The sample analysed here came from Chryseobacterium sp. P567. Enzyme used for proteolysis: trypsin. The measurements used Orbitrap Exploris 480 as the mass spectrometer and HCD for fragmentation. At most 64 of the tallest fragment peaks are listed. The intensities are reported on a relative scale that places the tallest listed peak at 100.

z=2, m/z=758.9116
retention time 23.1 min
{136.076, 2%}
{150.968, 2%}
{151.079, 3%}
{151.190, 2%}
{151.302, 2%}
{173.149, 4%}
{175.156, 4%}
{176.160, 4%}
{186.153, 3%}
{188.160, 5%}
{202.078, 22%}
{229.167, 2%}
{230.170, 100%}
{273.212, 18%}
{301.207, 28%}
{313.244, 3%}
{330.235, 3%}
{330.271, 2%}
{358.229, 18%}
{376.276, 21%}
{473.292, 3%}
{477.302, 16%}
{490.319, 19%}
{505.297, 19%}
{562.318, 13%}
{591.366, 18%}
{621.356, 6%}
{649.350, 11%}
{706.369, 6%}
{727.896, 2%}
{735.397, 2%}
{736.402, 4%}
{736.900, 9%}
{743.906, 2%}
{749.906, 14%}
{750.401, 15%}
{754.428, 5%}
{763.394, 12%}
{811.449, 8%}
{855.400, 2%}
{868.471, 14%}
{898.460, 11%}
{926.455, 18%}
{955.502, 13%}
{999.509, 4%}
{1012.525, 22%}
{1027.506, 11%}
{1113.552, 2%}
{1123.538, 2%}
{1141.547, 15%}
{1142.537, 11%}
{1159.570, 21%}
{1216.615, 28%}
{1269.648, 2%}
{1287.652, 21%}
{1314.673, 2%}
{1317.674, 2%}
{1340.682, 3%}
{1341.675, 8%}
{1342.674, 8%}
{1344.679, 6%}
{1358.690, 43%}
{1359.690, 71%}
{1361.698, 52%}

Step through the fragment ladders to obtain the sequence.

Precursor m/z 758.9116 at 2+ works out to 1515.809 Da neutral mass.

The y series is read from the C-terminus and starts from water plus a proton (19.018):
y1 376.276: +357.258 = K(+229.16)
y2 490.319: +114.043 = N
y3 591.366: +101.047 = T
y4 754.428: +163.062 = Y
y5 811.449: +57.021 = G
y6 868.471: +57.022 = G
y7 955.502: +87.031 = S
y8 1012.525: +57.023 = G
y10 1216.615: +204.090 = a gap (could be F + G, in either order)
Last y -> MH+ (whole peptide): 300.20 = A with the terminal +229.16

The b series is read from the N-terminus and starts from a proton (1.007):
b1 301.207: +300.200 = A with the terminal +229.16
b2 358.229: +57.022 = G
b3 505.297: +147.068 = F
b4 562.318: +57.021 = G
b5 649.350: +87.032 = S
b6 706.369: +57.019 = G
b7 763.394: +57.025 = G
b8 926.455: +163.061 = Y
b9 1027.506: +101.051 = T
b10 1141.547: +114.041 = N
Delta (MH+ - H2O - last b): 357.26 = K(+229.16)

Peptide match (tmt)-AGFGSGGYTNK(tmt); calc. mass 1515.809 Da.

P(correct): 99%
Marked peaks: immonium Y at 136.08, cleaved tag at 230.17, a1 at 273.21, b1 at 301.21, a2 at 330.24, b2 at 358.23, y1 at 376.28, y2-NH3 at 473.29, a3 at 477.30, y2 at 490.32, b3 at 505.30, b4 at 562.32, y3 at 591.37, a5 at 621.36, b5 at 649.35, b6 at 706.37, a7 at 735.40, parent-H2O^2+ at 749.91, parent-NH3^2+ at 750.40, y4 at 754.43, b7 at 763.39, y5 at 811.45, y6 at 868.47, a8 at 898.46, b8 at 926.46, y7 at 955.50, a9 at 999.51, y8 at 1012.53, b9 at 1027.51, a10 at 1113.55, b10-H2O at 1123.54, b10 at 1141.55, y10 at 1216.62